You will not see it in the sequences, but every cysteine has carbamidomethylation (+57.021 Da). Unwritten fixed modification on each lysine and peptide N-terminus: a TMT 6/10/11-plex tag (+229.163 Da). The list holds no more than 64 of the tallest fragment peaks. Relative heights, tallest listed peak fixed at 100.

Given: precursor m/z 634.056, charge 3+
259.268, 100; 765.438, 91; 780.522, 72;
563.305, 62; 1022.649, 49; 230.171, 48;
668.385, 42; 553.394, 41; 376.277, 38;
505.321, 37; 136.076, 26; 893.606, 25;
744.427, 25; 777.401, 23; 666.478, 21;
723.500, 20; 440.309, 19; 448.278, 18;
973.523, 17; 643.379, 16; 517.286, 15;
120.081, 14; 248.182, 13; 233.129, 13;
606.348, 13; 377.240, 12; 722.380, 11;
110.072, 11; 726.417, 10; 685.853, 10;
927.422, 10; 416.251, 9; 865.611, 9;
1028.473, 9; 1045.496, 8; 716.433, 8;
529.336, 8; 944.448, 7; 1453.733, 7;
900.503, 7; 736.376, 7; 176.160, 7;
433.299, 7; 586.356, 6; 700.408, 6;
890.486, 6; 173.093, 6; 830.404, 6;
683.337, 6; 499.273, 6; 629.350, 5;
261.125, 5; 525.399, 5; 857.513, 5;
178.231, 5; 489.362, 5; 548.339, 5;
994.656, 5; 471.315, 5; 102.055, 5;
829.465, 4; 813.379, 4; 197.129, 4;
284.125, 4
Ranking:
1) PLIIGGIEIPYEK (prob. 0.99)
Molecular formula: C85[13C]8H152N16[15N]2O23
Bonds covered: 11 of 12
Protein: 2-C-methyl-D-erythritol 2,4-cyclodiphosphate synthase (ispF, Q06756)
Position in protein: 18-30
Observed mass: 1899.146 Da
Order not fixed by the main ion series: P1-L2
Ions assigned: immonium E = 102.055, immonium Y = 136.076, whole tag = 230.171, int. PY-CO = 233.129, int. PY = 261.125, y1 = 376.277, b2 = 440.309, y2 = 505.321, a3 = 525.399, b3 = 553.394, b4 = 666.478, y3 = 668.385, b5 = 723.500, y4 = 765.438, b6 = 780.522, a7 = 865.611, b7 = 893.606, a8 = 994.656, b8 = 1022.649

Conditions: Sample organism: Bacillus subtilis PY79. Recorded for this sample: strain: PY79; material: mature spores; extract: high pH reversed-phase peptide fraction; fraction: 6. Digest: trypsin. Instrument for these spectra: Orbitrap Fusion.